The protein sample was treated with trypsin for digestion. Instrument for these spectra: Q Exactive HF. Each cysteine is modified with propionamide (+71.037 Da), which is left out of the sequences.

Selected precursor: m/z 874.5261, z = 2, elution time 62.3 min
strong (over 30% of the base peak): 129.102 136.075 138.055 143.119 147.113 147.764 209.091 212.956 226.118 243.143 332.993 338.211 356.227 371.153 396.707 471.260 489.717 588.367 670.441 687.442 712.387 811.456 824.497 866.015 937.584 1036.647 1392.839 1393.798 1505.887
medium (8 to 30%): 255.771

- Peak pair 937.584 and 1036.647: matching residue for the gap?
  Subtraction gives 99.063, which matches the residue mass of valine (V) (99.068).

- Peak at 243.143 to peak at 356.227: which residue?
  Difference 113.084, in line with leucine or isoleucine (L/I) (residue mass 113.084).

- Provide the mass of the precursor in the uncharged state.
  1747.038 Da, the result of (m/z minus 1.00728) times 2.

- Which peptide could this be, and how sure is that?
  NKLDQIVIHVGALSLK
Posterior probability: 0.99

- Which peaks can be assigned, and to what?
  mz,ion
129.102,y1-H2O
147.113,y1
226.118,b2-NH3
243.143,b2
356.227,b3
471.260,b4
588.367,y6
687.442,y7
712.387,b6
811.456,b7
824.497,y8
866.015,parent-NH3^2
937.584,y9
1036.647,y10
1392.839,y13
1505.887,y14

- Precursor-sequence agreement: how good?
  Calc. m/z 874.5251, error +1.2 ppm.